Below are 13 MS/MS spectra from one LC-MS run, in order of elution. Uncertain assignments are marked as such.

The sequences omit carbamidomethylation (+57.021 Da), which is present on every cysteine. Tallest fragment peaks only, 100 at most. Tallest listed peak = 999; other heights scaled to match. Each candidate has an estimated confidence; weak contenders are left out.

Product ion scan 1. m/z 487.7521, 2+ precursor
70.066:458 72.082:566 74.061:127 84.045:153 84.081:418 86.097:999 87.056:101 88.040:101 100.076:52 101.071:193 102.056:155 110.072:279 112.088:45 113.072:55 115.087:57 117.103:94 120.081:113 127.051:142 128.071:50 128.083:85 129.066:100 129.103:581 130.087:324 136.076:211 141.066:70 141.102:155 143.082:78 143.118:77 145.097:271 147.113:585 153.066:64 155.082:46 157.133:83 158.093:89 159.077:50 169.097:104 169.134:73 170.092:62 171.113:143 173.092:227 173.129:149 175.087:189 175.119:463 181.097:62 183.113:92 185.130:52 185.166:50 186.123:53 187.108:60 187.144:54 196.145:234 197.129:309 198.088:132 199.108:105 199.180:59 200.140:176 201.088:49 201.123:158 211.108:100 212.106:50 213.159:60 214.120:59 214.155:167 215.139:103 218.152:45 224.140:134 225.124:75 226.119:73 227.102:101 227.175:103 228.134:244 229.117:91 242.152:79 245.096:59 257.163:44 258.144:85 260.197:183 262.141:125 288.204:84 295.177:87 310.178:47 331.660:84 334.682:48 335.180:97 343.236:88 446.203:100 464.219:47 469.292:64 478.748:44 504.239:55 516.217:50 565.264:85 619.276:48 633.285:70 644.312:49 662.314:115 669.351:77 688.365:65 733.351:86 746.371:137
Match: none found

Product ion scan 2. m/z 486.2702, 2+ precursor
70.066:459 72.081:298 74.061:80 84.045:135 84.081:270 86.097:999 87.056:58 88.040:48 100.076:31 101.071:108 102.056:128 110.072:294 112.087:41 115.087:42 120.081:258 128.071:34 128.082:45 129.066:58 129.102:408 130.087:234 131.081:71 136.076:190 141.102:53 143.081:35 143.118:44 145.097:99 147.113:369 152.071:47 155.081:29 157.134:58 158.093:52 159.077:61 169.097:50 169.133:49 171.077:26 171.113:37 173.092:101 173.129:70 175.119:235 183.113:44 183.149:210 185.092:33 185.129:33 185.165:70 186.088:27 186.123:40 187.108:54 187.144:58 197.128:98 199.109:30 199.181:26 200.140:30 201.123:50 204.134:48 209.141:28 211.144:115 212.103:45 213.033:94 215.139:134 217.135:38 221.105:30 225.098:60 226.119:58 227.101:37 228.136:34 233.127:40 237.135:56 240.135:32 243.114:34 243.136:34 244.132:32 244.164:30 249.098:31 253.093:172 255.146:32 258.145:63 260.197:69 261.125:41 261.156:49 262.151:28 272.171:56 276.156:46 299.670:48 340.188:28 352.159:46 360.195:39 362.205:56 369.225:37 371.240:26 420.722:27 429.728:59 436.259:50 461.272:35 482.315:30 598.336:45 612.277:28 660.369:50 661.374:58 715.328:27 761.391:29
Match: no confident match

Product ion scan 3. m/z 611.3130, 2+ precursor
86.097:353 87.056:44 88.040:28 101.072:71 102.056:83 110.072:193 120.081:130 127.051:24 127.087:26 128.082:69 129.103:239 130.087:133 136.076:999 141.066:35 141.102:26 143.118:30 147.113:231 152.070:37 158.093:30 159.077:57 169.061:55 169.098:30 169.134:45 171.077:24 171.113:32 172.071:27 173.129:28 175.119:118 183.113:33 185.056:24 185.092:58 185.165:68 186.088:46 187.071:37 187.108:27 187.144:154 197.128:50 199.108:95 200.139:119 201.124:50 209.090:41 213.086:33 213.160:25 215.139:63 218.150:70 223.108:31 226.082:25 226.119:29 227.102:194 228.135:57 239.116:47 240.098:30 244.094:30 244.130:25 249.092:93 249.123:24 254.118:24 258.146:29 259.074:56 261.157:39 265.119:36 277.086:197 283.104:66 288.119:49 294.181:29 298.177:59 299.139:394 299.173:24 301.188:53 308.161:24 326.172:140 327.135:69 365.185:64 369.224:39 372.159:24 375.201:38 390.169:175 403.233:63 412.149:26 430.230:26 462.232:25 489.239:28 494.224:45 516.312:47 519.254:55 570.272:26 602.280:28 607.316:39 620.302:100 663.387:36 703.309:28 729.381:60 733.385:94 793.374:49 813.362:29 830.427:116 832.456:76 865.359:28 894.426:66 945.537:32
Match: not identified

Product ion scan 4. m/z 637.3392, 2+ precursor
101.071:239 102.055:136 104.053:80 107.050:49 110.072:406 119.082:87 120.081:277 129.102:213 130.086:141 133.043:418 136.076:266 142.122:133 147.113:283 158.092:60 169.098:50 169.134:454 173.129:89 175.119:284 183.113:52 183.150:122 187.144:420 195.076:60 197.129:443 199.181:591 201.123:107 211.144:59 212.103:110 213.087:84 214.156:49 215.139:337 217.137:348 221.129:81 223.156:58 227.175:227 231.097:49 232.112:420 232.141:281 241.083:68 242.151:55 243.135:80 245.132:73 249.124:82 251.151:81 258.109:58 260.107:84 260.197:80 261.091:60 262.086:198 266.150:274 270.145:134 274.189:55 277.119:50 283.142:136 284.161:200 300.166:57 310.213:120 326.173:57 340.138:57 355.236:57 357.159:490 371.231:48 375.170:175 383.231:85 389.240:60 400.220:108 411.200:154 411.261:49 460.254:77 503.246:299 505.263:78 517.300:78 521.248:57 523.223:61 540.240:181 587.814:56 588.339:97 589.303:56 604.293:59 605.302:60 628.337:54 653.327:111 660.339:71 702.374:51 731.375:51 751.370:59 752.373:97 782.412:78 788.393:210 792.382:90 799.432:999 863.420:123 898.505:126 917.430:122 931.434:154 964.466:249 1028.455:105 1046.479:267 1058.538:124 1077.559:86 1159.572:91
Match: no confident match

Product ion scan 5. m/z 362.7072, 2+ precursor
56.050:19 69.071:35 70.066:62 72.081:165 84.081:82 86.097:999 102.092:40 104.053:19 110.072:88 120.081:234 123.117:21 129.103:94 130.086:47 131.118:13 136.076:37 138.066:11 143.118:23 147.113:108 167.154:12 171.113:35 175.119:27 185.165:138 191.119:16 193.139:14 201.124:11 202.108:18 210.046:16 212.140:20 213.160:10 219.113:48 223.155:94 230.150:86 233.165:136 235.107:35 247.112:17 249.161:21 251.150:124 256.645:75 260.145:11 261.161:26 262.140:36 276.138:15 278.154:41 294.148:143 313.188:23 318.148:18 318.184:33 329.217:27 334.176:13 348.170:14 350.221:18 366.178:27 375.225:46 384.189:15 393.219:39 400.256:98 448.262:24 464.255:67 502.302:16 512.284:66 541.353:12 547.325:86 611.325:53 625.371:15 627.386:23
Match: IHAAANK
Assignment confidence: 0.40
Next best: none of these (0.60)
Annotation:
84.081 → imm K-NH3
86.097 → imm L/I
110.072 → imm H
129.103 → y1-H2O
130.086 → y1-NH3
147.113 → y1
223.155 → a2
251.150 → b2
261.161 → y2
393.219 → b4
464.255 → b5
611.325 → y6

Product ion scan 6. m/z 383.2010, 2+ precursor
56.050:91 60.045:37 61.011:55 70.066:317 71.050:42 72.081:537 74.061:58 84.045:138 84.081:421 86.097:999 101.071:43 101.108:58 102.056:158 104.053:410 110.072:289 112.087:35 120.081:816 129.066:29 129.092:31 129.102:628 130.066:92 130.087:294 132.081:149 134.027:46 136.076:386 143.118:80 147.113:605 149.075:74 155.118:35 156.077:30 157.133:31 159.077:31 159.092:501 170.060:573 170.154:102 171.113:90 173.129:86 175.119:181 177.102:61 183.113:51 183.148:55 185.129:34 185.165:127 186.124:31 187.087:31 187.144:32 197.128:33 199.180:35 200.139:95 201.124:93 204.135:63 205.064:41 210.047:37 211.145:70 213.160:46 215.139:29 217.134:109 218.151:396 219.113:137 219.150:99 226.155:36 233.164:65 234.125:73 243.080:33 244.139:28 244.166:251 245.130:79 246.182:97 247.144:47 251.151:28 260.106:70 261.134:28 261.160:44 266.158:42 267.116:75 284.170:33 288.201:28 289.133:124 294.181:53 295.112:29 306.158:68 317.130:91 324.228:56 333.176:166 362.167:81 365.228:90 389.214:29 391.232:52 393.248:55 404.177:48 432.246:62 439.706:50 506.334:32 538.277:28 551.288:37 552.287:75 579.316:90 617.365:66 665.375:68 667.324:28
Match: none found

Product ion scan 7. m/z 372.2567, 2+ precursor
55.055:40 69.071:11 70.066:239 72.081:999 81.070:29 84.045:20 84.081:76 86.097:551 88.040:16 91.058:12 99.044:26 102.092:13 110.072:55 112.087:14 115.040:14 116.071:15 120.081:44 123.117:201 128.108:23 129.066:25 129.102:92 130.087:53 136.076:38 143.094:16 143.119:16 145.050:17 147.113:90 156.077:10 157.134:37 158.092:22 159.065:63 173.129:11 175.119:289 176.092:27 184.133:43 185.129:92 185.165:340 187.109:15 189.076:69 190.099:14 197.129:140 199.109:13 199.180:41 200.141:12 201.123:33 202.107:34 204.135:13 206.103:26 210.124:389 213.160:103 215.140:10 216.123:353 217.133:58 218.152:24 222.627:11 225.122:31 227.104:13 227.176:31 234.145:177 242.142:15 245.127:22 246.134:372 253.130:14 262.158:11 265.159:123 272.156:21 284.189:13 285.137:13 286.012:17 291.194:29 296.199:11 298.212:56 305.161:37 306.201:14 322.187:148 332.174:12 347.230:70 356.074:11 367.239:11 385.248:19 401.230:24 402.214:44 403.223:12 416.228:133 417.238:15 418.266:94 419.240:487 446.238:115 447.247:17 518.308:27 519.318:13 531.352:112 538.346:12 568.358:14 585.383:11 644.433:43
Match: VLIALSK
Assignment confidence: 0.90
Elemental formula: C35H66N8O9
Annotation:
72.081 → imm V
84.081 → imm K-NH3
86.097 → imm L/I
129.102 → y1-H2O
130.087 → y1-NH3
147.113 → y1
185.165 → a2
201.123 → y4-NH3++
213.160 → b2
234.145 → y2
298.212 → LIA internal
347.230 → y3
385.248 → IALS internal
418.266 → y4
531.352 → y5
644.433 → y6

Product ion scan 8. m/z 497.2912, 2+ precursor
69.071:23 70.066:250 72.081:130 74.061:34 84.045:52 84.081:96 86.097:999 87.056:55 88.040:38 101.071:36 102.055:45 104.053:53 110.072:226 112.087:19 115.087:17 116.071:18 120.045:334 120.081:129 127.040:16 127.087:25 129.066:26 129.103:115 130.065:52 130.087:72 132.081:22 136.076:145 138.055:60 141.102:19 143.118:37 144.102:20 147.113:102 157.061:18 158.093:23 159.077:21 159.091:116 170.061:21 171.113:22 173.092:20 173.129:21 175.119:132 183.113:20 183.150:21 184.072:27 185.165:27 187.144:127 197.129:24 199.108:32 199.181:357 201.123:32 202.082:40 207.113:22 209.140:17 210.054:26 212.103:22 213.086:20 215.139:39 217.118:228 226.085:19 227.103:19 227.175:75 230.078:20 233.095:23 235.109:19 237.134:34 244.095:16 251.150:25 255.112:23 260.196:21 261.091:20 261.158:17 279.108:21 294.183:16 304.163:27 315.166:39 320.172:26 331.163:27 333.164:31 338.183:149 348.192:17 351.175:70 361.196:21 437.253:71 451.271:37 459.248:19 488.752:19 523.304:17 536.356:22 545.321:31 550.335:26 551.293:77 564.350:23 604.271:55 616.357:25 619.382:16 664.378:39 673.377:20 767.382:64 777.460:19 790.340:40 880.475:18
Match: KSDVLLYR
Assignment confidence: 0.60
Next best: none of these (0.40)
Annotation:
72.081 → imm V
84.081 → imm K-NH3
86.097 → imm L/I
88.040 → imm D
112.087 → imm R-NH3
136.076 → imm Y
158.093 → y1-NH3
175.119 → y1
199.108 → b2-NH3
320.172 → y2-H2O
331.163 → b3
338.183 → y2
451.271 → y3
564.350 → y4

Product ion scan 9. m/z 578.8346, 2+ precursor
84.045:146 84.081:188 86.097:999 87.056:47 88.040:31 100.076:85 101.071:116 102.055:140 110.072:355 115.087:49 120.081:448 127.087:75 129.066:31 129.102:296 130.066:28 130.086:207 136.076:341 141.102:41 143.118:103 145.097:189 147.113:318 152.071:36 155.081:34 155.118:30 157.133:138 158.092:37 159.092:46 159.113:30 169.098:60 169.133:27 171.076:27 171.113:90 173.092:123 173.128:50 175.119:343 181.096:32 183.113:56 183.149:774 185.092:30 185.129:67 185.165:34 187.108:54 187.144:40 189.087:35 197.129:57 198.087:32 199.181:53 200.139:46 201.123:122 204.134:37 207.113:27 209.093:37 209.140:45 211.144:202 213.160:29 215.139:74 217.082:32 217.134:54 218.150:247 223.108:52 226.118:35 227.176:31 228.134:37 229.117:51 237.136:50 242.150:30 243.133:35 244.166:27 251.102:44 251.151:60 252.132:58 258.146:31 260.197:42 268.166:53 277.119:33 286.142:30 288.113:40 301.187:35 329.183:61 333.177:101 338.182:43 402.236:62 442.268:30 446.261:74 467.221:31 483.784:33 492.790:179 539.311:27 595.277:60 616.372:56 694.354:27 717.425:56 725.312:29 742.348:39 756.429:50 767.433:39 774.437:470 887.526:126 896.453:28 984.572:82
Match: TVQPIATDIAK
Assignment confidence: 0.75
Next best: none of these (0.25)
Annotation:
84.045 → imm Q-NH3
84.081 → imm K-NH3
86.097 → imm L/I
88.040 → imm D
101.071 → imm Q
129.102 → y1-H2O
130.086 → y1-NH3
147.113 → y1
173.128 → a2
183.113 → b2-H2O
200.139 → y2-H2O
201.123 → b2
218.150 → y2
301.187 → a3
329.183 → b3
446.261 → y4

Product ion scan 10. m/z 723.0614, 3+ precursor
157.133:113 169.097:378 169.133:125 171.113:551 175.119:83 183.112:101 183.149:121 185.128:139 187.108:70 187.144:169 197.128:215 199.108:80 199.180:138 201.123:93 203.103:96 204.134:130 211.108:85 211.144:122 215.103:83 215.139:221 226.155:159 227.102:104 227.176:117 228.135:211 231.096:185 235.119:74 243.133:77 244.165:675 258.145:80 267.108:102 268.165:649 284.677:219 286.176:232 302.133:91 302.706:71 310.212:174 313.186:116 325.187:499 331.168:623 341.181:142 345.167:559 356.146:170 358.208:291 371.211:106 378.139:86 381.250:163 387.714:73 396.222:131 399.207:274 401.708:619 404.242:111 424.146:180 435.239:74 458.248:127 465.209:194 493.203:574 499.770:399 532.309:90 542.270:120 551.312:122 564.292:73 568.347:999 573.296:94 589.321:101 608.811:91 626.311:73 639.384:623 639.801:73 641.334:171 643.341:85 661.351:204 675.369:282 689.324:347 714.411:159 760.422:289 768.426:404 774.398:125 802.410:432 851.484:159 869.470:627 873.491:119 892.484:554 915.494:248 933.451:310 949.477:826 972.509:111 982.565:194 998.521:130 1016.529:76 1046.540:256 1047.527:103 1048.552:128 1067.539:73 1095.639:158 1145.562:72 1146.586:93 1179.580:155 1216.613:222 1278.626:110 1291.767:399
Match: unidentified

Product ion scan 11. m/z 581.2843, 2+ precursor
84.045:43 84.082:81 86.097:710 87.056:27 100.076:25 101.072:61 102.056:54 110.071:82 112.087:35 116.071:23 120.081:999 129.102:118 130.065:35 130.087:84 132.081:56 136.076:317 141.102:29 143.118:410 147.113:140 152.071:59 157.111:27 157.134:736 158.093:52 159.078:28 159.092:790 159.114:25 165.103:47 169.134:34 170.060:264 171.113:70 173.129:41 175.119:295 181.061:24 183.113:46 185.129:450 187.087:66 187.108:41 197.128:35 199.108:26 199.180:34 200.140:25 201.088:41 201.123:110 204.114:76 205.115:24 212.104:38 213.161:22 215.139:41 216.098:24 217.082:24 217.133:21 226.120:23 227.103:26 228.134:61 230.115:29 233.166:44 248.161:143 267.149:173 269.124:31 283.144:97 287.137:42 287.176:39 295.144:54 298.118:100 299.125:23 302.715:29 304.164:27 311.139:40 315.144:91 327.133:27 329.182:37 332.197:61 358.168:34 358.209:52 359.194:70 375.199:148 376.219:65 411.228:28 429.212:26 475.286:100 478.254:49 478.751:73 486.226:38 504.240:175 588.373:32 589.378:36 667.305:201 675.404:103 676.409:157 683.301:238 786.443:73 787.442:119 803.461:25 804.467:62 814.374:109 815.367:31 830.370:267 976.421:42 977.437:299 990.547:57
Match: no reliable match
Seems to contain ions of: GIWQSIVQTK, 2+, precursor 580.33. Ions: y1 147.113, b2 171.113, y2 248.161, y3 376.219, y4 475.286, y5 588.373, y6 675.404, y7 803.461

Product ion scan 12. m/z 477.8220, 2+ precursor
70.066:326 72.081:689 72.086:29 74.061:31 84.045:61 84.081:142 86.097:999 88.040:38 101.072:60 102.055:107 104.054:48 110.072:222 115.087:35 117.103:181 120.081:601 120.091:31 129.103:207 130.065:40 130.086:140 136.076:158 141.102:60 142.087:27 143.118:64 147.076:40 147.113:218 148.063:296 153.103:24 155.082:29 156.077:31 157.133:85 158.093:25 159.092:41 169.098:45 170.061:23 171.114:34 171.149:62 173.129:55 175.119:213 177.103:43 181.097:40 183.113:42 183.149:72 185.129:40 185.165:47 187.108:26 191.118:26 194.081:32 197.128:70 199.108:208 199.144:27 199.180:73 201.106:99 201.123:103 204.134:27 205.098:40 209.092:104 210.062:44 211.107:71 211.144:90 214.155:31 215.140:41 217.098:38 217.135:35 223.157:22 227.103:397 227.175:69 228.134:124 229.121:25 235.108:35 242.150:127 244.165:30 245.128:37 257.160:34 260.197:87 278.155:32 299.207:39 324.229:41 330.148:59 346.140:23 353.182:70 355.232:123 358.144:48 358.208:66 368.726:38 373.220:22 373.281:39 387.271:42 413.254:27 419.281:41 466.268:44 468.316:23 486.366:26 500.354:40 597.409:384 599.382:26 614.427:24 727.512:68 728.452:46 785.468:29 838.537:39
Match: VQLQLILK
Assignment confidence: 0.90
Elemental formula: C45H83N11O11
Annotation:
72.081 → imm V
84.045 → imm Q-NH3
84.081 → imm K-NH3
86.097 → imm L/I
101.072 → imm Q
129.103 → y1-H2O
130.086 → y1-NH3
147.113 → y1
211.107 → b2-NH3
228.134 → b2
260.197 → y2
355.232 → LQL internal
373.281 → y3
468.316 → LQLI internal
486.366 → y4
614.427 → y5
727.512 → y6
838.537 → y7-NH3

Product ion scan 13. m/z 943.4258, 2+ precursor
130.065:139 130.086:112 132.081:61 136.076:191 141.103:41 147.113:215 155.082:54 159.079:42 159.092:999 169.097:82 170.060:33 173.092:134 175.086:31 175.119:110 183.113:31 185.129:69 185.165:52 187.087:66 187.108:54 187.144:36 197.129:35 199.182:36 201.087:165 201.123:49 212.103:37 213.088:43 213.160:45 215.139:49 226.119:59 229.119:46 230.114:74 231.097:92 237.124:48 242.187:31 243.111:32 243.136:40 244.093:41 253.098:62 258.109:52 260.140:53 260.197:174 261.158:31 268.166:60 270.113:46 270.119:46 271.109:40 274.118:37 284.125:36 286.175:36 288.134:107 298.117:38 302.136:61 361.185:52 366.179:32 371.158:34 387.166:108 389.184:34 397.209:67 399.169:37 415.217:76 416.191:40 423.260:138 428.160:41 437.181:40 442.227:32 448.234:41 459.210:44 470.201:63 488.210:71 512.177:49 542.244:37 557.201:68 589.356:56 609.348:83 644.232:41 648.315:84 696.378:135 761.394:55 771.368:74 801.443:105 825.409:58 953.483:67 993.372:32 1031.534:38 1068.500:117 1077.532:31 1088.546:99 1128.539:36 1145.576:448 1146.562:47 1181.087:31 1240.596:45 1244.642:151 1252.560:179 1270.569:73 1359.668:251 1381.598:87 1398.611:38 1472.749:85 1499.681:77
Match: no peptide assigned

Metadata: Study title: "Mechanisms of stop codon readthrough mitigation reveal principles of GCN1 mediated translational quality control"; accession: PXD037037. The study covers Caenorhabditis elegans and Homo sapiens. The protease here was trypsin. The instrument was Q Exactive HF, and the fragmentation method was HCD.